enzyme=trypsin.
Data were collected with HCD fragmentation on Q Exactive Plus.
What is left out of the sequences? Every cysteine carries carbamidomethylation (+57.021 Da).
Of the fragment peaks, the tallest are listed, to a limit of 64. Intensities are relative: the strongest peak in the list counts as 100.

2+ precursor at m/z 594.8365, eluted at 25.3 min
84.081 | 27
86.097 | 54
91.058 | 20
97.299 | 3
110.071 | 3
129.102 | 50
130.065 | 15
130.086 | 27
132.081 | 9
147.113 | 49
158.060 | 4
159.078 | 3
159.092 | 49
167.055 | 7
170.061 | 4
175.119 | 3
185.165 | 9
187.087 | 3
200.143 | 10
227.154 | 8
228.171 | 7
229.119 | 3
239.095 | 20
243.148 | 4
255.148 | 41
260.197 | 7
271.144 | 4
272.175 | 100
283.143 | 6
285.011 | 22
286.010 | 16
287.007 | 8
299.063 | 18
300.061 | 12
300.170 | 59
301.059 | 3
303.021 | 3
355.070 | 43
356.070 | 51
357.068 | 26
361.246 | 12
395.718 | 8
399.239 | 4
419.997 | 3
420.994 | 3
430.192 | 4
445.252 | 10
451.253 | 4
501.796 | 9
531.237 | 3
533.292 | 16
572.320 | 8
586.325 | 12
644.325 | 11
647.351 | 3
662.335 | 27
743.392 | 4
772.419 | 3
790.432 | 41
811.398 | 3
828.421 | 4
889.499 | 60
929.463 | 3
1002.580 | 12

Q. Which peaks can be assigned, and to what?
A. 147.113 (y1+) | 260.197 (y2+) | 361.246 (y3+) | 533.292 (y5+) | 662.335 (y6+) | 790.432 (y7+) | 395.718 (y7++) | 889.499 (y8+) | 445.252 (y8++) | 1002.580 (y9+) | 501.796 (y9++) | 300.170 (b2+) | 399.239 (b3+) | 828.421 (b7+) | 929.463 (b8+) | 129.102 (y1-H2O+) | 130.086 (y1-NH3+) | 644.325 (y6-H2O+) | 772.419 (y7-H2O+) | 811.398 (b7-NH3+) | 272.175 (a2+) | 586.325 (p-NH3++) | 228.171 (VK internal) | 430.192 (KEGD internal) | 84.081 (K-NH3 immonium) | 86.097 (L/I immonium) | 159.092 (W immonium)

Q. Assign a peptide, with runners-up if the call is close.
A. WLVKEGDTIK (0.99)